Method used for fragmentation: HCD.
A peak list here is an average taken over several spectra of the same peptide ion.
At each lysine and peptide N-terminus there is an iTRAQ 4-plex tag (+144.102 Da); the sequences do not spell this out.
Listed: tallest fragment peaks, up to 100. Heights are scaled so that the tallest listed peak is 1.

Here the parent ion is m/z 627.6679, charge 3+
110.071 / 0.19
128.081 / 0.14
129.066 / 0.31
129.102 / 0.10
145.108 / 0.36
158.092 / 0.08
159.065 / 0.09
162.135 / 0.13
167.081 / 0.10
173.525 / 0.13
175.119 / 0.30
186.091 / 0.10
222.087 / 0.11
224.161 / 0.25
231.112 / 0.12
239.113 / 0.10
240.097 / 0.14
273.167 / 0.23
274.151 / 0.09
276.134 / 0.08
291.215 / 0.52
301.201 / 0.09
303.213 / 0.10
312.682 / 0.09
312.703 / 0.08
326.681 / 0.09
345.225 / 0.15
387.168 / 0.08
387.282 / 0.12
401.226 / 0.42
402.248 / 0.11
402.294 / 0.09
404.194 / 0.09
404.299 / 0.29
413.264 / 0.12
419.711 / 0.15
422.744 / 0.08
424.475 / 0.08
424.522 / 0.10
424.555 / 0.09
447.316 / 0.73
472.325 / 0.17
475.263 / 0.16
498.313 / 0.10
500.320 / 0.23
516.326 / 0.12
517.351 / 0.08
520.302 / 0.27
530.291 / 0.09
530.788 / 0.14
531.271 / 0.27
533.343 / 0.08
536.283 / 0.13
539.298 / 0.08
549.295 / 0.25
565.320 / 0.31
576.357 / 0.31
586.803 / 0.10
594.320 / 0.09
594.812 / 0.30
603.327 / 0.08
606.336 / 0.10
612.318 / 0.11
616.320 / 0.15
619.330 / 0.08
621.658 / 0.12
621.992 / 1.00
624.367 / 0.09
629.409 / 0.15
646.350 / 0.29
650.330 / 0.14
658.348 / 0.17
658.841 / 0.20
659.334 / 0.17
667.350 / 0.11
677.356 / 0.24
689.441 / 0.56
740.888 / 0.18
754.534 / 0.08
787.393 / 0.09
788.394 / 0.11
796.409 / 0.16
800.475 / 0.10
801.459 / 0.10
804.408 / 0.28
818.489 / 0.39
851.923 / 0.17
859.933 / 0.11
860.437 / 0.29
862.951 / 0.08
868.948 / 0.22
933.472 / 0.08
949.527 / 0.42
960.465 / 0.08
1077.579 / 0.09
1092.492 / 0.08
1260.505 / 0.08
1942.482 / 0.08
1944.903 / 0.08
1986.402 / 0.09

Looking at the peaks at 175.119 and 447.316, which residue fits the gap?
For a gap of 272.197, the match is lysine (K) with an iTRAQ 4-plex tag, with residue mass 272.197.

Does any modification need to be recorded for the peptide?
No reportable modification.

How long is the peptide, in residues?
12 residues in total.

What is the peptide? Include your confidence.
QQFQQQMELEKR (almost certain, 99%)

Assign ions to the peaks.
intact tag 145.108
y1-NH3 158.092
y1 175.119
y2 2+ 224.161
b1 273.167
internal QF 276.134
y4 2+ 345.225
b2 401.226
internal EK 402.248
internal QFQ 404.194
y2 447.316
y6 2+ 475.263
a3 520.302
b3-H2O 530.291
y7-NH3 2+ 530.788
b3-NH3 531.271
y7 2+ 539.298
y3 576.357
y8-H2O 2+ 594.320
y8-NH3 2+ 594.812
y8 2+ 603.327
parent-H2O 3+ 621.658
parent-NH3 3+ 621.992
b4-H2O 658.348
y9-NH3 2+ 658.841
b4-NH3 659.334
y9 2+ 667.350
y4 689.441
y10 2+ 740.888
b5-NH3 787.393
y11-NH3 2+ 796.409
y5-H2O 800.475
y5-NH3 801.459
b5 804.408
y5 818.489
y6 949.527
y7 1077.579